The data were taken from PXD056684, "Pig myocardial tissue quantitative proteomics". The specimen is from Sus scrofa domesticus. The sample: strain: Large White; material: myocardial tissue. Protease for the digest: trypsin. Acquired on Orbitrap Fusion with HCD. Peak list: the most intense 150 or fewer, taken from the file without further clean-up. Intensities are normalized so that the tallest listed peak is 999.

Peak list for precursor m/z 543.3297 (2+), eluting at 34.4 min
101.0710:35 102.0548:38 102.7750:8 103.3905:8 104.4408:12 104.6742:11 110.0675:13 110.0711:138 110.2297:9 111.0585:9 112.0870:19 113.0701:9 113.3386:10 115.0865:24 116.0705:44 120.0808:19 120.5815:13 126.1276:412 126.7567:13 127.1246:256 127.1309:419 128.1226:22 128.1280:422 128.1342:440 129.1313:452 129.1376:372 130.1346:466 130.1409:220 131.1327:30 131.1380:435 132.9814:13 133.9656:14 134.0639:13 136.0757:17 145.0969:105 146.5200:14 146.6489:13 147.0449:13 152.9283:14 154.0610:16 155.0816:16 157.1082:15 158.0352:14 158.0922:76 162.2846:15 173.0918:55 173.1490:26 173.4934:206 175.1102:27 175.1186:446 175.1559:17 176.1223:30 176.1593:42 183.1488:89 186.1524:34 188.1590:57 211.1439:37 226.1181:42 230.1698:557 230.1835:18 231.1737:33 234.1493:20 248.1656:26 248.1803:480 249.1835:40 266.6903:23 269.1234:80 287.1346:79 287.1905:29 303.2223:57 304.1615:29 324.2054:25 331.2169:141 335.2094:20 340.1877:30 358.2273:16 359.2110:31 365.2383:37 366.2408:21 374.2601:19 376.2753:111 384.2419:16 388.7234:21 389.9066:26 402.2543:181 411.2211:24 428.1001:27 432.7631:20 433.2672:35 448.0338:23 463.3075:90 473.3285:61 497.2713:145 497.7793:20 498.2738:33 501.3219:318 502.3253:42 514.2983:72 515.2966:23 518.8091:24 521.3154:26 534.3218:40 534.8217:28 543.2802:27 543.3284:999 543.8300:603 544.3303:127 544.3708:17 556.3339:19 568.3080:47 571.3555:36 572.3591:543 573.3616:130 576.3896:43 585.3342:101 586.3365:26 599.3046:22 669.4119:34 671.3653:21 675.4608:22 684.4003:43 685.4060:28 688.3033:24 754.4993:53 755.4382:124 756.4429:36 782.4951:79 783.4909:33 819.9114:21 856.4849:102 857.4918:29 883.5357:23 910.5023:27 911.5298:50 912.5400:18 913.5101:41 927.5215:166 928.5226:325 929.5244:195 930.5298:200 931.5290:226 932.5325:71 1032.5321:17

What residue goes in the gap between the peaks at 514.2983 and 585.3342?
The interval measures 71.0359 and matches alanine (A), residue mass 71.0371.

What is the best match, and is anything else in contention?
[TMT6plex]-TAVAPIER [99%]

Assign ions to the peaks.
102.0548 imm E, 112.0870 imm R-NH3, 126.1276 reporter, 127.1246 reporter, 127.1309 reporter, 128.1226 reporter, 128.1280 reporter, 128.1342 reporter, 129.1313 reporter, 129.1376 reporter, 130.1346 reporter, 130.1409 reporter, 131.1327 reporter, 131.1380 reporter, 157.1082 y1-H2O, 158.0922 y1-NH3, 175.1186 y1, 176.1223 y1 isotope, 230.1698 whole tag, 231.1737 whole tag isotope, 287.1346 y2-NH3, 303.2223 a1, 304.1615 y2, 331.2169 b1, 340.1877 int(PIE), 374.2601 a2, 384.2419 b2-H2O, 402.2543 b2, 411.2211 int(APIE), 473.3285 a3, 497.2713 y4-NH3, 498.2738 y4-NH3 isotope, 501.3219 b3, 502.3253 b3 isotope, 514.2983 y4, 515.2966 y4 isotope, 534.3218 prec-H2O++, 534.8217 prec-H2O++ isotope, 543.3284 prec++, 543.8300 prec++ isotope, 544.3303 prec++ 2nd isotope, 568.3080 y5-NH3, 572.3591 b4, 573.3616 b4 isotope, 585.3342 y5, 586.3365 y5 isotope, 669.4119 b5, 684.4003 y6, 685.4060 y6 isotope, 754.4993 a6, 755.4382 y7, 756.4429 y7 isotope, 782.4951 b6, 911.5298 b7, 912.5400 b7 isotope

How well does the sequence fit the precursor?
The expected m/z is 543.3295, making the error +0.5 ppm.

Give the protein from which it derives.
ADP/ATP translocase 3 (SLC25A6, Q6QRN9), residues 24 to 31; the same sequence is also encoded elsewhere (other genes: 8).